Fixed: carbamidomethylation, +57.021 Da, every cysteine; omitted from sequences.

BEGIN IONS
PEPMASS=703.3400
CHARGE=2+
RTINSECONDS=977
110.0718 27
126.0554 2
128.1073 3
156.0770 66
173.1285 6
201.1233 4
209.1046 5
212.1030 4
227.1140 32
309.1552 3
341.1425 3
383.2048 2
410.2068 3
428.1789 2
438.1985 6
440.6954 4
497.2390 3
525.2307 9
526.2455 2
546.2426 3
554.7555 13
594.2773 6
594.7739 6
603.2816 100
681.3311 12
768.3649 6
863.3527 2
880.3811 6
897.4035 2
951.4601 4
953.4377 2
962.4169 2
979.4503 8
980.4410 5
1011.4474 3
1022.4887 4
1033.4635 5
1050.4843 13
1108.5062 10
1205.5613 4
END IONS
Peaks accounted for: imm H at 110.0718, y1 at 156.0770, a2 at 173.1285, b2 at 201.1233, y2-H2O at 209.1046, internal-PN at 212.1030, y2 at 227.1140, internal-PPN at 309.1552, y4 at 383.2048, internal-TPPN at 410.2068, internal-PNES at 428.1789, internal-PPNE at 438.1985, y9-NH3++ at 440.6954, internal-PPNES at 525.2307, y11-NH3++ at 546.2426, y11++ at 554.7555, y12-H2O++ at 594.2773, y12-NH3++ at 594.7739, y12++ at 603.2816, y7 at 681.3311, y8 at 768.3649, y9-NH3 at 880.3811, y9 at 897.4035, y10 at 1011.4474, y11 at 1108.5062, y12 at 1205.5613
Best match: VTPPNESPSNGVAH (high)
Mods: none
Calculated mass: 1404.6634 Da
Intensity explained: 86%
Bonds covered: 9 of 13
Peptide ends: one end was not made by the enzyme
Order not shown by the fragments: V1-T2, P8-N10, G11-V12

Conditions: Peptides were produced with trypsin as the protease. Fragmentation technique: HCD.